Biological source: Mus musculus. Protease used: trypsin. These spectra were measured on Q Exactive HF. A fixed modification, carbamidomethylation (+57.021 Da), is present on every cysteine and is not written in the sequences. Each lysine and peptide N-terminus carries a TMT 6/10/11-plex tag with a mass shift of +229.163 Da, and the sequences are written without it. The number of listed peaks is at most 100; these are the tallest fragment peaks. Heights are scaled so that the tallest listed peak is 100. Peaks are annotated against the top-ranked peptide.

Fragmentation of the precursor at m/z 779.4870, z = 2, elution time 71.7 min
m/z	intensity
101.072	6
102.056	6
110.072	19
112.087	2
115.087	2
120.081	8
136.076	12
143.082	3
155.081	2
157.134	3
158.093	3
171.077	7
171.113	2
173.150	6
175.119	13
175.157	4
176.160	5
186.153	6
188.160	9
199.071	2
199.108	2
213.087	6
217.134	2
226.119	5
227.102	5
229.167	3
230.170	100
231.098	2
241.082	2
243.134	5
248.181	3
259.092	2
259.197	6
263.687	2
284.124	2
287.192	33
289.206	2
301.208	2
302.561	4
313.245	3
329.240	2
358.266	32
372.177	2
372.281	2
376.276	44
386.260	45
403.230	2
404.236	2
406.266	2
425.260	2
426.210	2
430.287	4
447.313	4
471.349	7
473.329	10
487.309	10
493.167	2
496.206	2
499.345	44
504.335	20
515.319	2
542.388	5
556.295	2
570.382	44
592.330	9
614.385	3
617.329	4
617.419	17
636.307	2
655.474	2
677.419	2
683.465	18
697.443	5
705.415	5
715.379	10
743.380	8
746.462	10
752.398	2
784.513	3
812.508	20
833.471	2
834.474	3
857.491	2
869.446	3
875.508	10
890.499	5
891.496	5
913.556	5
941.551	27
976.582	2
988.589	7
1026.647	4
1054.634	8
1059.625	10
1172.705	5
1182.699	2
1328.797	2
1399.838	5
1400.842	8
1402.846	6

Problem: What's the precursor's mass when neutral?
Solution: From (m/z − 1.00728) × 2 we get 1556.959 Da.

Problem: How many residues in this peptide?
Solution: Its length is 10 residues.

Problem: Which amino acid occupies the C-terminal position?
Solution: K, lysine.

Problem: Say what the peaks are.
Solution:
* 101.072 = imm(Q)
* 102.056 = imm(E)
* 230.170 = tag ion
* 231.098 = int EE-CO
* 241.082 = int EE-H2O
* 243.134 = int LE
* 259.092 = int EE
* 259.197 = a1
* 287.192 = b1
* 358.266 = a2
* 372.177 = int LEE
* 376.276 = y1
* 386.260 = b2
* 471.349 = a3
* 487.309 = y2-NH3
* 499.345 = b3
* 504.335 = y2
* 542.388 = a4
* 570.382 = b4
* 617.419 = y3
* 655.474 = a5
* 683.465 = b5
* 746.462 = y4
* 784.513 = a6
* 812.508 = b6
* 857.491 = y5-H2O
* 875.508 = y5
* 913.556 = a7
* 941.551 = b7
* 988.589 = y6
* 1026.647 = a8
* 1054.634 = b8
* 1059.625 = y7
* 1172.705 = y8
* 1182.699 = b9

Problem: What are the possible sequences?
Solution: GVLALEELQK
ID confidence: confident
Competing matches: none found

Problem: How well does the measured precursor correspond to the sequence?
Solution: Calculation gives m/z 779.4844, hence an error of +3.3 ppm.

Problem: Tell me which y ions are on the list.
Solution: y1, y2, y3, y4, y5, y6, y7 and y8.

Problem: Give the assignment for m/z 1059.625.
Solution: The peak at m/z 1059.625 belongs to y7, i.e. the last 7 residues (ALEELQK), charge 1+.